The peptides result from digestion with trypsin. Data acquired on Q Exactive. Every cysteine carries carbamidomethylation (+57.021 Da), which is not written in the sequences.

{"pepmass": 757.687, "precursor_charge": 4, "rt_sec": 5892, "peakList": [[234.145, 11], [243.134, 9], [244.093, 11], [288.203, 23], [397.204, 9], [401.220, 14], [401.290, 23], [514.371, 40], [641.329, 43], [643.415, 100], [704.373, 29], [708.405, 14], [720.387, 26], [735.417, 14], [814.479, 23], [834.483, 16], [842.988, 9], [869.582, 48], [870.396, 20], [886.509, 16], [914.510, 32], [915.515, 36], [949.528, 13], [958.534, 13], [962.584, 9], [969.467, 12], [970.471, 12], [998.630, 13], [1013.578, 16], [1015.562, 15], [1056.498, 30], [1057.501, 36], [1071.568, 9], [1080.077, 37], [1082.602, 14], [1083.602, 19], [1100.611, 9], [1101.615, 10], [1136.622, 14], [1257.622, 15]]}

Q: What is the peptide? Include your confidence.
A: KLAAHVDVKPEQVVLGSGSNELIELLIR
P(correct): 0.99
Alternatives: none

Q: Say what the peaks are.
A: internal EL = 243.134 | internal NE = 244.093 | y2 = 288.203 | y3 = 401.290 | y4 = 514.371 | y5 = 643.415 | b13 2+ = 708.405 | b21 3+ = 720.387 | b7 = 735.417 | b15 2+ = 814.479 | b8 = 834.483 | b16 2+ = 842.988 | y7 = 869.582 | b17 2+ = 886.509 | b19-H2O 2+ = 949.528 | b19 2+ = 958.534 | b9 = 962.584 | y8 = 998.630 | b20 2+ = 1015.562 | b21-NH3 2+ = 1071.568 | b21 2+ = 1080.077 | b22 2+ = 1136.622
Probable second peptide in the scan: GRFELTPLVSLSVNDPFYSK, 3+, precursor 757.07. Ions: y2 = 234.145 | y5 = 641.329 | b6 = 704.373 | y7 = 870.396 | b8 = 914.510 | y8 = 969.467 | b9 = 1013.578 | y9 = 1056.498 | b10 = 1100.611